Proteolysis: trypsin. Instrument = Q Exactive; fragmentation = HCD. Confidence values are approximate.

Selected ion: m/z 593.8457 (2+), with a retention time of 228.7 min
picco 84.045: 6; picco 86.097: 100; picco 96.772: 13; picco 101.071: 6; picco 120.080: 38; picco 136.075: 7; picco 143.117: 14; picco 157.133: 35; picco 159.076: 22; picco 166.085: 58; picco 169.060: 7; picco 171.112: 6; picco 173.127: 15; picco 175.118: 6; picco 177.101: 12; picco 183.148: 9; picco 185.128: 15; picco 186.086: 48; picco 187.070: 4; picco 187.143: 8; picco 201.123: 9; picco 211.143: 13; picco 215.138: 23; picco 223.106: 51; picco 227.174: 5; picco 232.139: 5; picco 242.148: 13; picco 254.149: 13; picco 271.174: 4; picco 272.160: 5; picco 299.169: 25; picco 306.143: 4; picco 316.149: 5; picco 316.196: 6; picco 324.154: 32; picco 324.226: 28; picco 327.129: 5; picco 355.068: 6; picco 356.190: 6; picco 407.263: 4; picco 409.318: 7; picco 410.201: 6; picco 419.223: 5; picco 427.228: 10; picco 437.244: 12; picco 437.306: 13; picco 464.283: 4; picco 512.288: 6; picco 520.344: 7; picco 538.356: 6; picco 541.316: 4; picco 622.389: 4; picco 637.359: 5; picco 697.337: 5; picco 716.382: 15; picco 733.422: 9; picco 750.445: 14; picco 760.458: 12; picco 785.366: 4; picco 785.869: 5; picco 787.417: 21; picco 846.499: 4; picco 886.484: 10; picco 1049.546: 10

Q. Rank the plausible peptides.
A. ANLQPLLITGF
How sure: secure, 99%
Other candidates: none

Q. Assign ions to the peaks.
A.
y1	166.085
y2	223.106
y3	324.154
y7	760.458
b2	186.086
b3	299.169
b4	427.228
b6	637.359
b7	750.445
y3-H2O	306.143
y4-H2O	419.223
b2-NH3	169.060
b4-NH3	410.201
b7-NH3	733.422
b8-NH3	846.499
a3	271.174
int TG	159.076
int PL-CO	183.148
int IT-CO	187.143
int PL	211.143
int IT	215.138
int LL	227.174
int LQ	242.148
int ITG-H2O	254.149
int ITG	272.160
int PLL	324.226
int NLQ	356.190
int PLLIT	538.356
imm. Q-NH3	84.045
imm. L/I	86.097
imm. Q	101.071
imm. F	120.080

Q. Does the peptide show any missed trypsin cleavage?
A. It has none.

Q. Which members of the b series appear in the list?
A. b2, b3, b4, b6 and b7.